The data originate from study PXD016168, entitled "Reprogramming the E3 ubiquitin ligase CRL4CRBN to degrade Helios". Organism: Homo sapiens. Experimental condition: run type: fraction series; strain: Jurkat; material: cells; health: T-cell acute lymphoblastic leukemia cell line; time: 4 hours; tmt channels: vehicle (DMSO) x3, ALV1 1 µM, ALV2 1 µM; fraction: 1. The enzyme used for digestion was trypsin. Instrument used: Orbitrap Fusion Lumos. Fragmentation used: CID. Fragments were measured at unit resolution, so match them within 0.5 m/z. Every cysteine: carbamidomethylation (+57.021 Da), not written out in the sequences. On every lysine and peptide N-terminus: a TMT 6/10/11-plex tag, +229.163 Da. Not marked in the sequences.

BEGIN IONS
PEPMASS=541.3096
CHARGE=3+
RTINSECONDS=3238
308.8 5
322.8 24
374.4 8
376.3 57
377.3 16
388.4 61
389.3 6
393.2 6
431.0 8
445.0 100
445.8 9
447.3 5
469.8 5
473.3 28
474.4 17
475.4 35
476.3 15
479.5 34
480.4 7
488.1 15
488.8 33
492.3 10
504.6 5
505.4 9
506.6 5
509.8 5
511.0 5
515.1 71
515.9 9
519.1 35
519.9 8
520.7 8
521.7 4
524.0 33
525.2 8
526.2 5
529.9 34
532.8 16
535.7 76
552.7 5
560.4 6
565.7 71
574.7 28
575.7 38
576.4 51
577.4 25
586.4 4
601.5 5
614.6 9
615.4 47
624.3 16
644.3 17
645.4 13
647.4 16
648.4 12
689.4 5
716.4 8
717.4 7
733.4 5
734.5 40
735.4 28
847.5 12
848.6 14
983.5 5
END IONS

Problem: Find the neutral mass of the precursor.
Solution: 1620.907 Da, which is the difference m/z − 1.00728 multiplied by 3.

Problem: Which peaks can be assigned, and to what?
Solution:
376.3 → y1 +K
475.4 → y2 +V
576.4 → y3 +T
647.4 → y4 +A
734.5 → y5 +S
847.5 → y6 +L
615.4 → y9(2+) +NHM
393.2 → b1 +Y
644.3 → b3 +NH
322.8 → b3(2+)
388.4 → b4(2+) +M
445.0 → b5(2+) +L
488.1 → b6(2+) +S
524.0 → b7(2+) +A
574.7 → b8(2+) +T
716.4 → y5-H2O
535.7 → prec-H2O(3+)
377.3 → y1 iso1
476.3 → y2 iso1
577.4 → y3 iso1

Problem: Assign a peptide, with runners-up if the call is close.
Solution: YNHMLSATVK 99%